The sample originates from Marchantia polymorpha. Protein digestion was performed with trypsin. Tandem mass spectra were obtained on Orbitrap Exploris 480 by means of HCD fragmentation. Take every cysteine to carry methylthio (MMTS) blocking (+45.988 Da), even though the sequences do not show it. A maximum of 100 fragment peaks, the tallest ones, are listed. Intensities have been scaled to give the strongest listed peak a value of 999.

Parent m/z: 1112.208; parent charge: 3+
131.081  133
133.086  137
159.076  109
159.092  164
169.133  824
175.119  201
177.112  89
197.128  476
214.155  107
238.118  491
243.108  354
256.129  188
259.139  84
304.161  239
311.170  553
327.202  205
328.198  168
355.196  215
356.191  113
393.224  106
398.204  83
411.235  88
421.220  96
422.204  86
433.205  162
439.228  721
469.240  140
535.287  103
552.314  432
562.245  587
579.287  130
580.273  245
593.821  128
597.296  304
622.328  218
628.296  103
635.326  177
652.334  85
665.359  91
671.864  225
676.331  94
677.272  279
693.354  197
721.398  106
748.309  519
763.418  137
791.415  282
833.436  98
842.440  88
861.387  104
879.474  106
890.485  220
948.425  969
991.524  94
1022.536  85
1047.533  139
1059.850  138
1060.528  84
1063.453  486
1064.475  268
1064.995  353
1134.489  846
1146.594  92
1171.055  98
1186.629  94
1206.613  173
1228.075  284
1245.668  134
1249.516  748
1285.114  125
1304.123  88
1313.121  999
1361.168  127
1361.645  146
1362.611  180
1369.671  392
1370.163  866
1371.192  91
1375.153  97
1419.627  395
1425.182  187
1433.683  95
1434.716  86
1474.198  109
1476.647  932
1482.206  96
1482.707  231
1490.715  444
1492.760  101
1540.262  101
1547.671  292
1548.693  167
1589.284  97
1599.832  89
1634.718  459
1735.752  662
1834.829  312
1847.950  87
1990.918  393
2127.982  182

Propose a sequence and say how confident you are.
ASPVNQIGLNNVHGVVTSAGGLDADSIADEEER - 99%

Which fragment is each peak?
131.081	a2
159.076	b2
169.133	internal PV-CO
175.119	y1
197.128	internal PV
238.118	b3-H2O
243.108	internal NQ
256.129	b3
304.161	y2
311.170	internal PVN
327.202	a4
355.196	b4
356.191	internal NQI
393.224	internal VHGV
398.204	internal SPVN
433.205	y3
439.228	internal PVNQ
469.240	b5
552.314	internal PVNQI
562.245	y4
579.287	b6-H2O
580.273	b6-NH3
597.296	b6
677.272	y5
693.354	b7-NH3
748.309	y6
791.415	b16-H2O++
842.440	b17-NH3++
861.387	y7
948.425	y8
1063.453	y9
1064.475	y21++
1134.489	y10
1171.055	y23++
1228.075	y24++
1249.516	y11
1304.123	y26-H2O++
1313.121	y26++
1361.168	y27-NH3++
1362.611	y12
1369.671	y27++
1370.163	y27++ isotope
1419.627	y13
1425.182	y28-NH3++
1433.683	y28++
1476.647	y14
1482.206	y29-NH3++
1482.707	y29-NH3++ isotope
1490.715	y29++
1540.262	y30++
1547.671	y15
1634.718	y16
1735.752	y17
1834.829	y18
1990.918	y20
2127.982	y21

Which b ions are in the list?
b2, b3, b4, b5 and b6.